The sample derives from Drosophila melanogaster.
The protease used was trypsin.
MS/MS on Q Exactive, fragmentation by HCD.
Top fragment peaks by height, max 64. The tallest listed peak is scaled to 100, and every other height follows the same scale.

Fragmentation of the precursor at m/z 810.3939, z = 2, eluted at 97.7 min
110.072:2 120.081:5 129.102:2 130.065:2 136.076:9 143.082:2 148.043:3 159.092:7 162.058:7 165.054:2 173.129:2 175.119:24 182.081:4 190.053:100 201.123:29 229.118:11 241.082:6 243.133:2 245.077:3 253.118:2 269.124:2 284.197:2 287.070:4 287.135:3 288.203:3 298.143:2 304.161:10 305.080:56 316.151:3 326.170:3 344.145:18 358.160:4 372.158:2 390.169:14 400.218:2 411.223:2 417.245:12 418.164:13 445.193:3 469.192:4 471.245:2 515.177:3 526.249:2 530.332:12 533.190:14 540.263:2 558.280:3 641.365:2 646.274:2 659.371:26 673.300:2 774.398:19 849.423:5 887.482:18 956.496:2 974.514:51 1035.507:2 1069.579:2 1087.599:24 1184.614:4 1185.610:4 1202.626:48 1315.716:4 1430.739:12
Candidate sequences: {"[+42.0106]-M[+15.9949]DIDLSLDEIIER": "99%"}
PTMs: acetylation on the N-terminus and oxidation on M1 | Molecular formula: C68H114N16O27S | Calculated mass: 1618.7760 Da | Precursor mass error: -1.7 ppm | Backbone bonds with an ion: 12 of 12 | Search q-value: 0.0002 | Neutral mass: 1618.773 Da
What each peak is: 162.058 a1, 173.129 internal LS-CO, 175.119 y1, 190.053 b1, 201.123 internal LS, 229.118 internal DI, 241.082 b2-CH4SO, 243.133 internal EI, 245.077 internal DE, 287.070 b2-H2O, 287.135 y2-NH3, 304.161 y2, 305.080 b2, 316.151 internal DLS, 344.145 internal DID, 358.160 internal LDE, 390.169 a3, 400.218 y3-NH3, 417.245 y3, 418.164 b3, 445.193 internal SLDE, 469.192 b4-CH4SO, 471.245 internal LDEI, 515.177 b4-H2O, 530.332 y4, 533.190 b4, 641.365 y5-H2O, 646.274 b5, 659.371 y5, 774.398 y6, 887.482 y7, 956.496 y8-H2O, 974.514 y8, 1069.579 y9-H2O, 1087.599 y9, 1184.614 y10-H2O, 1185.610 y10-H2O M+1, 1202.626 y10, 1315.716 y11, 1430.739 y12